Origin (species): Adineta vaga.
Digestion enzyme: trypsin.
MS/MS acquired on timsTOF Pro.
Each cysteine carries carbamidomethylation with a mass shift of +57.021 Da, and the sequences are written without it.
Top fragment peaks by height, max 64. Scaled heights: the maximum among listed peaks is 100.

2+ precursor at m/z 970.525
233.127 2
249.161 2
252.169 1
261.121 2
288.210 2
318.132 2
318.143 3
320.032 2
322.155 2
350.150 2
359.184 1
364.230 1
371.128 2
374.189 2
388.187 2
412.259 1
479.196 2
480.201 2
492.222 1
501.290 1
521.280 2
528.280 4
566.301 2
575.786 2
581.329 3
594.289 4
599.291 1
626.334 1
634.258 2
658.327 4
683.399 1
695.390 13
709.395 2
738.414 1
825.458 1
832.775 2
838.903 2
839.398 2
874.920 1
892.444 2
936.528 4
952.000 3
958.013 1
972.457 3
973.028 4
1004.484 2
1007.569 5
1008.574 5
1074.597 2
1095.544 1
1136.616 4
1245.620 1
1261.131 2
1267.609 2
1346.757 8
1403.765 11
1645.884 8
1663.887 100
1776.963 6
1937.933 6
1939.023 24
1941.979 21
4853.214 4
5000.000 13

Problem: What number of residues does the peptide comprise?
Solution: Its length is 16 residues.

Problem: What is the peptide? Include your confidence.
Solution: YLPYGPIEALQPYLFR (0.99)

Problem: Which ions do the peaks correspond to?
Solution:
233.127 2 ?
249.161 2 a2
252.169 1 ?
261.121 2 ?
288.210 2 ?
318.132 2 ?
318.143 3 internal PYG
320.032 2 ?
322.155 2 ?
350.150 2 ?
359.184 1 ?
364.230 1 ?
371.128 2 ?
374.189 2 ?
388.187 2 ?
412.259 1 ?
479.196 2 ?
480.201 2 ?
492.222 1 ?
501.290 1 ?
521.280 2 internal PYLF
528.280 4 internal PYGPI
566.301 2 a5
575.786 2 ?
581.329 3 ?
594.289 4 b5
599.291 1 ?
626.334 1 ?
634.258 2 ?
658.327 4 ?
683.399 1 ?
695.390 13 y5
709.395 2 ?
738.414 1 ?
825.458 1 ?
832.775 2 ?
838.903 2 ?
839.398 2 ?
874.920 1 ?
892.444 2 ?
936.528 4 y7
952.000 3 ?
958.013 1 ?
972.457 3 ?
973.028 4 ?
1004.484 2 ?
1007.569 5 y8
1008.574 5 y8 M+1
1074.597 2 ?
1095.544 1 ?
1136.616 4 y9
1245.620 1 ?
1261.131 2 ?
1267.609 2 ?
1346.757 8 y11
1403.765 11 y12
1645.884 8 y14-18
1663.887 100 y14
1776.963 6 y15
1937.933 6 ?
1939.023 24 ?
1941.979 21 ?
4853.214 4 ?
5000.000 13 ?

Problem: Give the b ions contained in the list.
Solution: b5.

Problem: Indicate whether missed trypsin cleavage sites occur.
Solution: Missed cleavages: none.